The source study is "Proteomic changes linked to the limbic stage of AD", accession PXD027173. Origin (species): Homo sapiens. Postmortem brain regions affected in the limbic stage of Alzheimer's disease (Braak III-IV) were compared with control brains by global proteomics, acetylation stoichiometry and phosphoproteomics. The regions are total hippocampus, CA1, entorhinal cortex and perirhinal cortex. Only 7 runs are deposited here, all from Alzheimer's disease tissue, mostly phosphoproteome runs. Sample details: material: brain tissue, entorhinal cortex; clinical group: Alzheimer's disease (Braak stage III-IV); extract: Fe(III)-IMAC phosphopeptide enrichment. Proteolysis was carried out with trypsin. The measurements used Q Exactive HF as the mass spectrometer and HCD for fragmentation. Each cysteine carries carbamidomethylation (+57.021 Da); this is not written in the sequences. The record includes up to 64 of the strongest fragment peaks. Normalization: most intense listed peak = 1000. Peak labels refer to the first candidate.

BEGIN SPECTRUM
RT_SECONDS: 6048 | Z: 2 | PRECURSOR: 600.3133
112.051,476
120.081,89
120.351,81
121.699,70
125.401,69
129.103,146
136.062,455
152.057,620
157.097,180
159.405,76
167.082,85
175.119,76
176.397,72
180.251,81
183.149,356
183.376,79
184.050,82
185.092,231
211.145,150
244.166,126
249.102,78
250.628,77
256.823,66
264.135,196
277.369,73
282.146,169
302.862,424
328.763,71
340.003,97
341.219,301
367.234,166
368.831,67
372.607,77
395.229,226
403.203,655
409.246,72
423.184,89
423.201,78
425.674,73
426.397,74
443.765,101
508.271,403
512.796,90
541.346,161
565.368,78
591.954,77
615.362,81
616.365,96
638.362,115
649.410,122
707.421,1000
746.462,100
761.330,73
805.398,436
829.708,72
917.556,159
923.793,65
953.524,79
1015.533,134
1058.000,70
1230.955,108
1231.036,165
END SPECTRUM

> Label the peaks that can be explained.
175.12 [y1+] | 541.35 [y5+] | 805.40 [y7+] | 403.20 [y7++] | 1015.53 [y9+] | 508.27 [y9++] | 185.09 [b2+] | 282.15 [b3+] | 395.23 [b4+] | 707.42 [y7-H3PO4+] | 917.56 [y9-H3PO4+] | 167.08 [b2-H2O+] | 264.14 [b3-H2O+] | 157.10 [a2+] | 367.23 [a4+]

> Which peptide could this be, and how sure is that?
PSPIPS[+79.9663]PVLGR (0.99)

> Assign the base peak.
m/z 707.421 = y7-H3PO4+; the last 7 residues (PSPVLGR), charge 1+ after loss of phosphoric acid.

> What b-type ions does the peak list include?
b2, b3 and b4.

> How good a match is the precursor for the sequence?
The theoretical m/z is 600.3128, which gives an error of +0.8 ppm.